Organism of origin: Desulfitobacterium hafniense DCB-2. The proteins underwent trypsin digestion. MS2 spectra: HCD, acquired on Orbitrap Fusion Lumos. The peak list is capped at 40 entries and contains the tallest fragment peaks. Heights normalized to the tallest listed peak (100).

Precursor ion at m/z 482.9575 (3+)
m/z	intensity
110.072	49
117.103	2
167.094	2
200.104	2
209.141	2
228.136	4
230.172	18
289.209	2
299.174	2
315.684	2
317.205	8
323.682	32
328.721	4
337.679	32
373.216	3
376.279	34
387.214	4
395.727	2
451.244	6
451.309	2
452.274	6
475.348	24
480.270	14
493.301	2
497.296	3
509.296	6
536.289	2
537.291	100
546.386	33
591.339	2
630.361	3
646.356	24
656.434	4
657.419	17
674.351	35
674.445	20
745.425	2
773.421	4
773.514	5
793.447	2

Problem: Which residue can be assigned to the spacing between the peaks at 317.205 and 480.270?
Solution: The distance between the peaks is 163.065, which fits the residue mass of tyrosine (Y), 163.063.

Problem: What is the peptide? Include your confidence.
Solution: [TMT6plex]-SYGHVQAVK[TMT6plex], probability 0.99

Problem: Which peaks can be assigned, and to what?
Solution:
- y1+, 376.279
- y2+, 475.348
- y3+, 546.386
- y4+, 674.445
- y5+, 773.514
- b1+, 317.205
- b2+, 480.270
- b3+, 537.291
- b4+, 674.351
- b4++, 337.679
- b5+, 773.421
- b5++, 387.214
- b6++, 451.244
- y4-H2O+, 656.434
- y4-NH3+, 657.419
- a1+, 289.209
- a2+, 452.274
- a3+, 509.296
- a4+, 646.356
- a5+, 745.425
- int(QA), 200.104
- int(VQ), 228.136
- int(VQA), 299.174
- imm H, 110.072
- cleaved tag, 230.172